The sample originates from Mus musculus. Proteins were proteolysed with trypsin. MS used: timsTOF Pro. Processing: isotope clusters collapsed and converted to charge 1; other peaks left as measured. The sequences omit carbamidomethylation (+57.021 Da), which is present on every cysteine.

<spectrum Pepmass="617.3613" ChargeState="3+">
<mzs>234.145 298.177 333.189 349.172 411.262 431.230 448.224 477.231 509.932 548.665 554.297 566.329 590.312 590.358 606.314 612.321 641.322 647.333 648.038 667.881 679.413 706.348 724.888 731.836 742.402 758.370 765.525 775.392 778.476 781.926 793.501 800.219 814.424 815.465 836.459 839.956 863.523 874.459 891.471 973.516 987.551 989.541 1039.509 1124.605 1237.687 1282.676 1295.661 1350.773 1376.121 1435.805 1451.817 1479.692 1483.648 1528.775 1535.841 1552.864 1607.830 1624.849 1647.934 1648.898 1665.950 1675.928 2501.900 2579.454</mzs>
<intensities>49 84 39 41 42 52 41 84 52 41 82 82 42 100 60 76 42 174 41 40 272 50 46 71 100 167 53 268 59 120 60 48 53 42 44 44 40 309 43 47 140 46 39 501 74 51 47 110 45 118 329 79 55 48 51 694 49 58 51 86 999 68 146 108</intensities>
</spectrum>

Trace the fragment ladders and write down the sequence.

The 3+ precursor ion, m/z 617.3613, has neutral mass 1849.062 Da.

For the y series, read from the C-terminus and start from water plus a proton (19.018):
y2 234.145: +215.127 = a gap consistent with K + S
y3 349.172: +115.027 = D
y 477.231: +128.059 = a gap consistent with Q, or A + G
y 590.312: +113.081 = L/I
y 647.333: +57.021 = G
y 775.392: +128.059 = Q
y 874.459: +99.067 = V
y 987.551: +113.092 = L/I
y 1124.605: +137.054 = H
y 1237.687: +113.082 = L/I
y 1350.773: +113.086 = L/I
y 1451.817: +101.044 = T
y 1552.864: +101.047 = T
y 1665.950: +113.086 = L/I
Interval from the last y ion to the full peptide (MH+): 184.12 = a gap consistent with A + L/I

From these steps alone: <gap 184.12>LTTLLHLVQGL<gap 128.059>D<gap 215.127>. L stands for leucine or isoleucine, which have the same mass.

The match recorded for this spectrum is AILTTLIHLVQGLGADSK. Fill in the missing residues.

The gap of 184.12 is AI, calculated 184.121.
The gap of 128.059 is GA, calculated 128.059.
The gap of 215.127 is SK, calculated 215.127.
The whole peptide comes to 1849.067 Da, against 1849.062 measured.

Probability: 99%
Peak annotations:
y2+ 234.15
y3+ 349.17
y5+ 477.23
y11-NH3++ 554.30
y6+ 590.31
y7+ 647.33
y8-NH3+ 758.37
y8+ 775.39
y9+ 874.46
y10+ 987.55
y11+ 1124.61
y12+ 1237.69
y13+ 1350.77
y14+ 1451.82
y15-NH3+ 1535.84
y15+ 1552.86
y16-H2O+ 1647.93
y16+ 1665.95